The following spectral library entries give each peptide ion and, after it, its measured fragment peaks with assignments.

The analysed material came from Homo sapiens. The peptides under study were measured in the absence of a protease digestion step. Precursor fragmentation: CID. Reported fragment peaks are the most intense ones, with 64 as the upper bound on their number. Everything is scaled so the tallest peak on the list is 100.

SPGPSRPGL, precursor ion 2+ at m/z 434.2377
127.086 <1.6> = int PG-CO
132.102 <1.5> = y1
151.126 <3.6>
155.081 <4.9> = int PG
157.097 <11.1> = a2
178.253 <14.6>
185.092 <16.5> = b2
197.128 <1.6>
224.103 <11.0> = b3-H2O
242.113 <13.0> = b3
243.133 <8.2>
286.176 <16.3> = y3
290.171 <1.5>
304.169 <3.8>
313.684 <22.3> = y6^2
320.919 <2.0>
322.916 <3.8>
325.197 <1.6>
333.172 <2.0>
333.190 <27.4> = y7-H2O^2
342.195 <100.0> = y7^2
345.687 <1.3>
354.693 <5.0>
359.685 <6.0> = b8-H2O^2
368.690 <53.7> = b8^2
377.695 <4.8>
389.715 <1.6>
390.722 <64.5> = y8^2
395.713 <9.9>
398.214 <10.5> = int GPSR
400.234 <2.1>
400.568 <1.4>
410.227 <9.0>
416.227 <29.8>
442.277 <3.8> = y4
511.300 <2.8> = y5-H2O
529.309 <28.9> = y5
536.292 <3.2>
551.322 <1.6>
552.287 <1.8>
582.299 <9.1> = b6
584.250 <3.4>
596.313 <2.6>
599.848 <1.7>
607.331 <15.0>
626.362 <44.8> = y6
647.325 <2.5>
683.383 <76.8> = y7
699.378 <1.5>
736.373 <12.6> = b8
762.389 <4.7>
780.399 <2.0>
Match probability: 99%